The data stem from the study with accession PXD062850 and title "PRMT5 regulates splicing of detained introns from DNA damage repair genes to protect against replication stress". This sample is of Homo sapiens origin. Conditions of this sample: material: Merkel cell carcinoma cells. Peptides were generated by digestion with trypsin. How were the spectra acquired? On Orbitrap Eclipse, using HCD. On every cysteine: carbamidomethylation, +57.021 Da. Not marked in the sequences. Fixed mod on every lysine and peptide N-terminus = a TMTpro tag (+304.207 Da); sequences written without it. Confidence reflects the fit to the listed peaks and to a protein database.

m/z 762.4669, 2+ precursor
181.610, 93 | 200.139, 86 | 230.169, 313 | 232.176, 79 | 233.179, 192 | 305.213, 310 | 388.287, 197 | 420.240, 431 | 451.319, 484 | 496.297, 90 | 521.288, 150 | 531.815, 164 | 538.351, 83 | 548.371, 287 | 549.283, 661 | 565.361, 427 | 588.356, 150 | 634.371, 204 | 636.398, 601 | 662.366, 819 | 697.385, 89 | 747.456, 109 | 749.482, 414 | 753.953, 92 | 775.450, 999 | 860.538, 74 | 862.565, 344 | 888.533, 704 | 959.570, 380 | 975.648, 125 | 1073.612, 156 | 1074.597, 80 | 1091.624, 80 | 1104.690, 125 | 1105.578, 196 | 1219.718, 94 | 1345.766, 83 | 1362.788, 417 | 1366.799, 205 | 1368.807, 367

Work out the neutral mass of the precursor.
The expression (m/z − 1.00728) × 2 evaluates to 1522.919 Da.

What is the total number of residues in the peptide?
8 amino acid residues.

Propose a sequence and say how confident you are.
DEILLANK, probability 99%

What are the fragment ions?
305.213: tag ion
420.240: b1
451.319: y1
521.288: a2
549.283: b2
565.361: y2
634.371: a3
636.398: y3
662.366: b3
747.456: a4
749.482: y4
753.953: parent-NH3++
775.450: b4
860.538: a5
862.565: y5
888.533: b5
959.570: b6
975.648: y6
1073.612: b7
1104.690: y7

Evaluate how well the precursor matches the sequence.
The calculated m/z comes out at 762.4681, for an error of -1.5 ppm.

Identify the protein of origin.
Delta-1-pyrroline-5-carboxylate synthase (ALDH18A1, P54886), residues 401 to 408.